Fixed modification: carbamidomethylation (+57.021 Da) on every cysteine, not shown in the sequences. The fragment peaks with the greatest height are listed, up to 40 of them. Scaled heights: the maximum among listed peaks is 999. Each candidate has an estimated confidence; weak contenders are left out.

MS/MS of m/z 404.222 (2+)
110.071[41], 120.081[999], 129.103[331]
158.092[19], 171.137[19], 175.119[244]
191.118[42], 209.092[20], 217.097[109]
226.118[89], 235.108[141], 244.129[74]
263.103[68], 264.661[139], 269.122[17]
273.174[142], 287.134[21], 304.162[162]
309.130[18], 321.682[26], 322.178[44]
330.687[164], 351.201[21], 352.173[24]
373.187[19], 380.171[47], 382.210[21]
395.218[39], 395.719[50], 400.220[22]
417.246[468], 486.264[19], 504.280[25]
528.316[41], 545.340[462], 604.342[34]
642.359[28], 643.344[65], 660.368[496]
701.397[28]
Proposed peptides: {"IVFGSER": 0.75, "something else": 0.25}
Fragment assignments: 120.081 immonium F; 158.092 y1-NH3; 175.119 y1; 287.134 y2-NH3; 304.162 y2; 373.187 y3-H2O; 395.218 parent-H2O++; 417.246 b4; 486.264 b5-H2O; 504.280 b5
Apparently also in the isolation window: HGGGAFSGKDPSKVDR/4 at m/z 404.45, with 309.130 b4; 380.171 b5; 604.342 y5; 701.397 y6

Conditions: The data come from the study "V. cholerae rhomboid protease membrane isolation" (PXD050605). Source organism: Vibrio cholerae O1 biovar El Tor str. N16961. Sample details: strain: N16961; material: membrane fraction; fraction: gel band 10. Digest: trypsin. Measured on Orbitrap Fusion Lumos.